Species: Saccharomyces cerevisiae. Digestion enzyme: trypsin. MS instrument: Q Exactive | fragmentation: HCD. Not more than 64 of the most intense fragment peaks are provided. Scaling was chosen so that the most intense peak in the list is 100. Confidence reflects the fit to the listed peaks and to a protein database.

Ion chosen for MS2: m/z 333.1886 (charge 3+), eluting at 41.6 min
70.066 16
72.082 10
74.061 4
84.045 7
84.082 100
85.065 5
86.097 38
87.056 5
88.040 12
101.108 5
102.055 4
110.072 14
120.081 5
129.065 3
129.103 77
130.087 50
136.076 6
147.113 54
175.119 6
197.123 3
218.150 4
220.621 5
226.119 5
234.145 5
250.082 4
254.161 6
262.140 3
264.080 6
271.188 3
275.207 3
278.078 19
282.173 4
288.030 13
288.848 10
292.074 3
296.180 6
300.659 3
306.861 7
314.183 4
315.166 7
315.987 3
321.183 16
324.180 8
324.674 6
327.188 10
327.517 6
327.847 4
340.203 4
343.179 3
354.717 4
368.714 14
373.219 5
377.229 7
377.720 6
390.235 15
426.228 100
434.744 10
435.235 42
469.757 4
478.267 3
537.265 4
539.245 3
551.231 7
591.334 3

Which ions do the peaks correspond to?
mz,ion
147.113,y1 +K
74.061,y1(2+)
262.140,y2 +D
343.179,y7(2+)
254.161,b4(2+)
340.203,b6(2+) +TA
368.714,b7(2+) +G
426.228,b8(2+) +D
129.103,y1-H2O
130.087,y1-NH3
296.180,b2-NH3
197.123,b3-NH3(2+)
591.334,b5-NH3
327.188,precursor-H2O(3+)
327.517,precursor-NH3(3+)
539.245,int(PPTAGD)
70.066,immonium P
84.082,immonium K-NH3
88.040,immonium D
101.108,immonium K

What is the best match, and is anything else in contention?
RRPPTAGDK (prob. 98%)

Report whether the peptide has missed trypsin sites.
The missed-cleavage count is 1, with no cut after R1.